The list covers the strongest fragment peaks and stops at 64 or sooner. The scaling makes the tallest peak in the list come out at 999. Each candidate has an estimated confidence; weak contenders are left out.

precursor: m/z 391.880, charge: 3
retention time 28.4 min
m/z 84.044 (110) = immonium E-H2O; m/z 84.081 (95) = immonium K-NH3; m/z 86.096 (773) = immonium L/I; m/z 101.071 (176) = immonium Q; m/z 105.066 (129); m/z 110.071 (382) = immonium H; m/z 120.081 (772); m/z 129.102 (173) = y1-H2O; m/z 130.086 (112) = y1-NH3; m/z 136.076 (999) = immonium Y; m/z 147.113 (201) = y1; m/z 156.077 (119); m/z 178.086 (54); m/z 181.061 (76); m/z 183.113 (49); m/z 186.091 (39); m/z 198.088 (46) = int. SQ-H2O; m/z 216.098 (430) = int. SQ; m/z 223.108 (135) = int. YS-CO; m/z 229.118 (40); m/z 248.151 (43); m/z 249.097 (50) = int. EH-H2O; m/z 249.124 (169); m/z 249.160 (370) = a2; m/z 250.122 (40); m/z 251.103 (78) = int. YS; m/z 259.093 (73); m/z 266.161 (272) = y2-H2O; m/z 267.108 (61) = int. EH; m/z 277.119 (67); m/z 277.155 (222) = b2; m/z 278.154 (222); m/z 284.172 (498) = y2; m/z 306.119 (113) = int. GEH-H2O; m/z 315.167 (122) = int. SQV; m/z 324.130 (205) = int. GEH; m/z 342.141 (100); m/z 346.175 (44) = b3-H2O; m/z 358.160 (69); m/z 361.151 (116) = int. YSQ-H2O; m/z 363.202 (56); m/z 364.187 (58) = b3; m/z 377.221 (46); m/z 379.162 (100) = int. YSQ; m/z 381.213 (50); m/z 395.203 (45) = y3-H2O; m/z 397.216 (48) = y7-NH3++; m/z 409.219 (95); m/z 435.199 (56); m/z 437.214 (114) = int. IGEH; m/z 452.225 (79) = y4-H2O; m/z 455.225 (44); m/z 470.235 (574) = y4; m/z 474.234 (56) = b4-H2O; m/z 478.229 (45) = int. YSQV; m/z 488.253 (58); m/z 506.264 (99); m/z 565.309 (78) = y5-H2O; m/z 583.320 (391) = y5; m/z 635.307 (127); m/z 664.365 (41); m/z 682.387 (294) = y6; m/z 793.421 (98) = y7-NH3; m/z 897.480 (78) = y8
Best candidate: IYSQVIGEHK
Confidence: very strong
Formula: C53H84N14O16
Calculated monoisotopic mass: 1172.6190 Da
Cleavages seen: 7 of 9
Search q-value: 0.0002
Neutral mass: 1172.618 Da
Residues whose order the peaks leave open: I1-Y2, G7-E8

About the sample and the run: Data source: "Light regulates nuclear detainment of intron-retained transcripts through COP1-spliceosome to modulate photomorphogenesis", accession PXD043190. Origin (species): Arabidopsis thaliana. Protease: trypsin. Instrument and fragmentation method: Orbitrap Fusion, HCD.